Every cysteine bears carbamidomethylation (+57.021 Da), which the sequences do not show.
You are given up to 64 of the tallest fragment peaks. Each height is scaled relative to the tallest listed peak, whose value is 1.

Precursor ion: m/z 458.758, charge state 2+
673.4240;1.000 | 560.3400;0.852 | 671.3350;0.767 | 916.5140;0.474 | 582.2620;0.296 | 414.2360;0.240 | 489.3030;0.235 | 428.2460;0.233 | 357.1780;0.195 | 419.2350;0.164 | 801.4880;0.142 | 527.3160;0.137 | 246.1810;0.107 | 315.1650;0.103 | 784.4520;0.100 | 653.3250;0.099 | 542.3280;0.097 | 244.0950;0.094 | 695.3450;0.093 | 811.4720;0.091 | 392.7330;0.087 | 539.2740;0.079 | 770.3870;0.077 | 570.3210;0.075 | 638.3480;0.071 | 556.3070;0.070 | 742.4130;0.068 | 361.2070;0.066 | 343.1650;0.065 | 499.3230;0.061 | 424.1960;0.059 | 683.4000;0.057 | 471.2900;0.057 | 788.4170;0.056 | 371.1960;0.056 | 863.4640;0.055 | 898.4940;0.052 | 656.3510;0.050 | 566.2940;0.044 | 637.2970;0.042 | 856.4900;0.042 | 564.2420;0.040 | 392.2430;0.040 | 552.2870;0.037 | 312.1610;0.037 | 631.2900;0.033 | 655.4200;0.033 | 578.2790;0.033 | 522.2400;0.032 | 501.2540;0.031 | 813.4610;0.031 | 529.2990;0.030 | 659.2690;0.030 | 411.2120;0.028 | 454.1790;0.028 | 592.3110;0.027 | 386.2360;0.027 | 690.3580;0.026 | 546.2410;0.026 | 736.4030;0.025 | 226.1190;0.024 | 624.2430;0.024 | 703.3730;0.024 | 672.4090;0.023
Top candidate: DQIAKDVK, probability 0.99
Modified residues: none | Backbone bonds with an ion: 6 of 7 | Taxon: Mus musculus | Precursor neutral mass: 915.501 Da | Stretches of unproven order: V7-K8
Peak identities:
  244.0950 b2
  246.1810 y2
  315.1650 internal AKD
  357.1780 b3
  361.2070 y3
  392.2430 y7-H2O²⁺
  392.7330 y7-NH3²⁺
  414.2360 internal AKDV
  471.2900 y4-H2O
  489.3030 y4
  542.3280 y5-H2O
  556.3070 b5
  560.3400 y5
  653.3250 b6-H2O
  655.4200 y6-H2O
  671.3350 b6
  673.4240 y6
  784.4520 y7-NH3
  801.4880 y7
  916.5140 parent

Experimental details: Biological source: Mus musculus. Recorded for this sample: extract: BONCAT-labelled protein enrichment (DBCO beads). The peptides result from digestion with trypsin. MS used: timsTOF Pro.